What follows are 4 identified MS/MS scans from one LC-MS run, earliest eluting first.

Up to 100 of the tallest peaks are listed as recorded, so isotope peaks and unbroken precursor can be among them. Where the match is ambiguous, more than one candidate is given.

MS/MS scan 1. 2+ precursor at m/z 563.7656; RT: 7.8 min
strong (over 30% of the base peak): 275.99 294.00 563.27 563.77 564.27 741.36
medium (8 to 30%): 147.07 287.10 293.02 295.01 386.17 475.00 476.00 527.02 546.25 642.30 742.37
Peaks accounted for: {"564.27": "precursor^2+ M+1", "563.77": "precursor^2+", "741.36": "y6", "287.10": "b3", "742.37": "y6 M+1", "386.17": "b4", "642.30": "y5"}
Plausible peptides: {"GDNVVNHSER": "probable, 90%"}
Chemical formula: C44H71N17O18 | Share of listed intensity explained: 36% | Precursor neutral mass: 1125.517 Da

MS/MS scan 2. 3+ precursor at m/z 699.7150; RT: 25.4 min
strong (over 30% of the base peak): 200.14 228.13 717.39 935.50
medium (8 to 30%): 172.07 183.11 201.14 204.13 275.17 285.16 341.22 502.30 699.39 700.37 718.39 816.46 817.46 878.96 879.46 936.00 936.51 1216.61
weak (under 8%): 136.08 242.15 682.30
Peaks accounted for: {"200.14": "a2", "228.13": "b2", "935.50": "y19^2+", "717.39": "y8", "275.17": "y3", "341.22": "b3", "936.00": "y19^2+ M+1", "878.96": "y18^2+", "879.46": "y18^2+ M+1", "816.46": "y9", "204.13": "y2", "1216.61": "y13", "201.14": "a2 M+1", "502.30": "y6", "285.16": "int LGN", "936.51": "y19^2+ M+2", "172.07": "int GN", "718.39": "y8 M+1", "817.46": "y9 M+1", "242.15": "int LQ"}
Plausible peptides: {"NLLGNLQKGDEVVTNGGIAGK": "probable, 90%"}
Chemical formula: C89H153N27O31 | Share of listed intensity explained: 86% | Precursor neutral mass: 2096.123 Da

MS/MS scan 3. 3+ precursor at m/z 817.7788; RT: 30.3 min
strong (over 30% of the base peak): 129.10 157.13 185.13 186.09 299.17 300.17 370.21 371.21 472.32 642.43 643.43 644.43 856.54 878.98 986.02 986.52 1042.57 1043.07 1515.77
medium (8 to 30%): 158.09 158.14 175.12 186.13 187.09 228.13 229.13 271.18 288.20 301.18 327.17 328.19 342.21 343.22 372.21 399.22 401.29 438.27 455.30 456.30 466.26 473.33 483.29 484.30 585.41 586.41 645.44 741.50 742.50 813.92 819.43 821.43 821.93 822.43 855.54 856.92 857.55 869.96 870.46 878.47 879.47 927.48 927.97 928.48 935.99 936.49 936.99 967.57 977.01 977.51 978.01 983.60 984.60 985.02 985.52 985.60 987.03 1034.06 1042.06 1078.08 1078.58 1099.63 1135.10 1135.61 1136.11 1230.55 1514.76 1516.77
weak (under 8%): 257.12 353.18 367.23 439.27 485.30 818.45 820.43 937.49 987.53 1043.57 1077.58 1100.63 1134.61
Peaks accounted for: {"299.17": "b3", "642.43": "y6", "370.21": "b4", "157.13": "a2", "185.13": "b2", "371.21": "b4 M+1", "300.17": "b3 M+1", "186.09": "int NA", "472.32": "y4", "175.12": "y1", "342.21": "a4", "158.09": "y1-NH3", "741.50": "y7", "822.43": "y15^2+ M+2", "483.29": "b5", "186.13": "b2 M+1", "473.33": "y4 M+1", "855.54": "y8", "821.93": "y15^2+ M+1", "328.19": "int IVD", "158.14": "a2 M+1", "585.41": "y5", "301.18": "b3 M+2", "271.18": "a3", "372.21": "b4 M+2", "401.29": "y3", "821.43": "y15^2+", "586.41": "y5 M+1", "455.30": "y4-NH3", "343.22": "a4 M+1", "466.26": "b5-NH3", "399.22": "int AIVD", "985.02": "y18^2+", "228.13": "int LN", "187.09": "int NA M+1", "288.20": "y2", "983.60": "y9", "353.18": "b4-NH3"}
Plausible peptides: {"ALNAIVDLKGDNEDQNVGIALLR": "secure, 99%"}
Chemical formula: C105H179N31O36 | Share of listed intensity explained: 47% | Precursor neutral mass: 2450.315 Da

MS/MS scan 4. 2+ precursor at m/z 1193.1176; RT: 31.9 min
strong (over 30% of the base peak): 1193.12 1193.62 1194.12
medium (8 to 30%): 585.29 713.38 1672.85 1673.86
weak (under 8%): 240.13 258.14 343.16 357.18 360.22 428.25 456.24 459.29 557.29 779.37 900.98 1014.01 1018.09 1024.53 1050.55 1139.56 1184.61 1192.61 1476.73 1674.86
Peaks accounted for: {"1193.62": "precursor^2+ M+1", "1193.12": "precursor^2+", "1194.12": "precursor^2+ M+2", "1672.85": "y17", "713.38": "b7", "1673.86": "y17 M+1", "585.29": "b6", "1184.61": "precursor-NH3^2+", "360.22": "y4", "1050.55": "y21^2+", "557.29": "a6", "1139.56": "b11", "343.16": "b4", "428.25": "a5", "1024.53": "b10", "456.24": "b5", "779.37": "b15^2+", "459.29": "y5", "357.18": "int GEGI", "1674.86": "y17 M+2", "1476.73": "y15", "900.98": "y18^2+", "258.14": "a3"}
Plausible peptides: {"VGEGIEKPVDDFAAEVAAQVAAAK": "probable, 90%"}
Chemical formula: C105H169N27O36 | Share of listed intensity explained: 95% | Precursor neutral mass: 2384.221 Da

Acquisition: Metaproteomic analysis of biological traces recovered from historical garments to identify proteins from humans, microbes and other organisms. Thirteen textile samples were analysed. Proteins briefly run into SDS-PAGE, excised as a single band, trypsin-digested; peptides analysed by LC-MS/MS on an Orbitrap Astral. The sample: material: biological traces on historical clothing; extract: SDS-PAGE single band, trypsin digest. Enzyme used for proteolysis: trypsin. The peptides were measured on Orbitrap Astral.